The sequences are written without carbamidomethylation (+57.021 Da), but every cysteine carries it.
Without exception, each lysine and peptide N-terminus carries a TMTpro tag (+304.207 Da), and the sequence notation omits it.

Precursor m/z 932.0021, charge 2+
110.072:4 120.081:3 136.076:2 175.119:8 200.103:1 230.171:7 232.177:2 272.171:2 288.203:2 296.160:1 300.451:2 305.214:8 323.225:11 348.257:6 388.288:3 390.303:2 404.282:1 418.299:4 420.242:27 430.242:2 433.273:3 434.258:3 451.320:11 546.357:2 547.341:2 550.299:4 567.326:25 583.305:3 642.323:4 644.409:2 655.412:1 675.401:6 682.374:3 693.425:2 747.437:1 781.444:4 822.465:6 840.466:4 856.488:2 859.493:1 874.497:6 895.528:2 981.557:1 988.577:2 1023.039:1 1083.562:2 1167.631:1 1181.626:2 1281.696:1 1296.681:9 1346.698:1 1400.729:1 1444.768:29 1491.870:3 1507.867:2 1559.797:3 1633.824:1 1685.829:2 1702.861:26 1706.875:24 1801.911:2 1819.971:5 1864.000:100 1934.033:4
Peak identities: 175.119 is y1; 272.171 is y2; 567.326 is y5; 1181.626 is y10; 420.242 is b1; 583.305 is b2; 682.374 is b3; 781.444 is b4; 981.557 is b6; 1167.631 is b7; 1296.681 is b8; 550.299 is y5-NH3; 296.160 is internal-PPT; 136.076 is imm Y; 305.214 is whole tag
ID: N[+0.9840]YVVLSWEPPTPR
Match probability: 0.99
PTMs: deamidation on N1 | Theoretical neutral mass: 1861.9899 Da | Intensity explained: 24% | Bonds covered: 9 of 12 | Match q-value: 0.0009 | Protein's organism: Homo sapiens | Measured neutral mass: 1861.990 Da

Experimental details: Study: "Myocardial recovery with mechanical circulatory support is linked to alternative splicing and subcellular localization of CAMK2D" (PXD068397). Sample organism: Homo sapiens. Proteins were subjected to digestion with trypsin. The measurements were made on Q Exactive HF-X. Peaks come from MaxQuant's processed lists, in which most multiply charged fragments are given as 1+.